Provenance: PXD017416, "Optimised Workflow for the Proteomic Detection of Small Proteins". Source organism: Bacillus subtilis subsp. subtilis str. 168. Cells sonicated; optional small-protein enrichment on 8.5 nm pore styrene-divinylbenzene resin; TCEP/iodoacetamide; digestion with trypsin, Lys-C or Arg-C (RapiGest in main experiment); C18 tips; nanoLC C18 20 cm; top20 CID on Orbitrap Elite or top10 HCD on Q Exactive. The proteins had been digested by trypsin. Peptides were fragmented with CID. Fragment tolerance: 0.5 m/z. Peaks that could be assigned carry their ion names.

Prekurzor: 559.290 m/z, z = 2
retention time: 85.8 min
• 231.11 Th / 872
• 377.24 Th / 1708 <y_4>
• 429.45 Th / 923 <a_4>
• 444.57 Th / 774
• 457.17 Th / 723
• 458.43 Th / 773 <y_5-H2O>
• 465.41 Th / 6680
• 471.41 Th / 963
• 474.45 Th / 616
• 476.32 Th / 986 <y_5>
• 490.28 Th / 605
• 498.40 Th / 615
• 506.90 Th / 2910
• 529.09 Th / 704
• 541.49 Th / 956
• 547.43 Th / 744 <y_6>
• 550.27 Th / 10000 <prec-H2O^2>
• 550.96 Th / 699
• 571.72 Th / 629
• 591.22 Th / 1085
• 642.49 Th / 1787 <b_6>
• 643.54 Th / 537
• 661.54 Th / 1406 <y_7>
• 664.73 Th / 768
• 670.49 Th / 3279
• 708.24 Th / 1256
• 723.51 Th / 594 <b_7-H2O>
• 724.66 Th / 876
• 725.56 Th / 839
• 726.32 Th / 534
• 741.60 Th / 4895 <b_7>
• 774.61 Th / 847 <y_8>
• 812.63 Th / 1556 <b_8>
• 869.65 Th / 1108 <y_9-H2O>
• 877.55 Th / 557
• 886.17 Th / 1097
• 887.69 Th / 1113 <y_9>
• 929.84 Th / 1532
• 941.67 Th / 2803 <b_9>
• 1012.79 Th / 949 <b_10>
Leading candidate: TELINAVAEAS [very high]
PTMs: none; Chemical formula: C47H80N12O19; Calculated monoisotopic mass: 1116.5663 Da; Bond coverage: 9 of 10; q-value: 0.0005; Protein's organism: Bacillus subtilis; Cleavage: one end was not made by the enzyme; Residues whose order the peaks leave open: T1-E2